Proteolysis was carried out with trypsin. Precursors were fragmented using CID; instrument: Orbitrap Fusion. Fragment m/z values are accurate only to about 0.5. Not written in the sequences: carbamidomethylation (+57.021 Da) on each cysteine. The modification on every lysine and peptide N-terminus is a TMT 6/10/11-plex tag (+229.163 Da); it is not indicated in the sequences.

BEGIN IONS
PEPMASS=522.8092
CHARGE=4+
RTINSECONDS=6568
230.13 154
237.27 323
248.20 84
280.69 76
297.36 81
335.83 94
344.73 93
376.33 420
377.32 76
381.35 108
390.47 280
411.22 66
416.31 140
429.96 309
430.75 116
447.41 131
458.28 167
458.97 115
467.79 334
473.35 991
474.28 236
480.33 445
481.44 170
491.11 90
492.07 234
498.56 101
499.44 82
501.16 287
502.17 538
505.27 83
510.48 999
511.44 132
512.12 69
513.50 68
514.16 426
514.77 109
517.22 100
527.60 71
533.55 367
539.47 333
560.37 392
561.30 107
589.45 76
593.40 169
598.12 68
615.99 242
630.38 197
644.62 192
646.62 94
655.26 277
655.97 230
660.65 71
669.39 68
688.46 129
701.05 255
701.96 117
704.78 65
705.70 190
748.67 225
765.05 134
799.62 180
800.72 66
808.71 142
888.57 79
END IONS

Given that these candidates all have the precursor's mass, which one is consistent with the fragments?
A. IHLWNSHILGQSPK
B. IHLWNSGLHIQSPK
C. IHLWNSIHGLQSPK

The answer is C. How many b and y ions does each candidate match? 26 for A, 25 for B and 28 for C.

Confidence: firm, 99%
Peak identities: 237.27 (y2 2+), 280.69 (y3 2+), 297.36 (b3 2+), 376.33 (y1), 377.32 (y1 isotope), 390.47 (b4 2+), 429.96 (y6 2+ or b9 3+), 447.41 (b5 2+), 467.79 (b10 3+), 473.35 (y2), 474.28 (y2 isotope), 480.33 (b2), 481.44 (b2 isotope), 498.56 (y7 2+), 510.48 (b11 3+), 539.47 (b12 3+), 560.37 (y3), 561.30 (y3 isotope), 589.45 (y9-H2O 2+), 593.40 (b3), 615.99 (b8 2+), 644.62 (b9 2+), 655.26 (y10 2+), 688.46 (y4), 701.05 (b10 2+), 748.67 (y11 2+), 765.05 (b11 2+), 799.62 (b12-H2O 2+), 808.71 (b12 2+)